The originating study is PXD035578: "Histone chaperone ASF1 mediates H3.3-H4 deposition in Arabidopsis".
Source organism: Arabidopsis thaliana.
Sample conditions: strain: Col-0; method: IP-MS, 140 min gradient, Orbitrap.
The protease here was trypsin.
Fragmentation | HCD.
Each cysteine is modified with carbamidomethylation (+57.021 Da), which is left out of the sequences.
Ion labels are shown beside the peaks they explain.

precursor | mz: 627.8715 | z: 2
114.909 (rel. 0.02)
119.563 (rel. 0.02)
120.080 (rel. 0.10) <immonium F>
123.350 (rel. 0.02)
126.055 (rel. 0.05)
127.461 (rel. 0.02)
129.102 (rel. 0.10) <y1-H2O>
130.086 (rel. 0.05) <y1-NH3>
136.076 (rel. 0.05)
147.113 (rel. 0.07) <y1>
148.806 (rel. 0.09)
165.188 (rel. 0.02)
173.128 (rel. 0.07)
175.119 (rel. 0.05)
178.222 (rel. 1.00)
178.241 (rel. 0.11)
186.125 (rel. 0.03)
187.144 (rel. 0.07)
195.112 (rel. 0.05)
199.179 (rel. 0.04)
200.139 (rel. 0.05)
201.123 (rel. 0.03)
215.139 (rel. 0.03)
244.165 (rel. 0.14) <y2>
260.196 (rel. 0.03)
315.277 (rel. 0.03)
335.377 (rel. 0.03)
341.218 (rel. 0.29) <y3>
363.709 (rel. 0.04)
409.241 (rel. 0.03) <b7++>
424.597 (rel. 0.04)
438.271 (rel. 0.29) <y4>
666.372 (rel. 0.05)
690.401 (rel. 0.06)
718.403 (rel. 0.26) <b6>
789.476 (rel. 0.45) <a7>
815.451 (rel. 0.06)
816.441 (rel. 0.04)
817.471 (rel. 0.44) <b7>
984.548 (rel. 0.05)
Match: GRIPFFVPPPK
Confidence: very strong, 99%
Mods: none
Chemical formula: C63H95N15O12
Calculated mass: 1253.7285 Da
Matched intensity: 49%
Bonds covered: 5 of 10
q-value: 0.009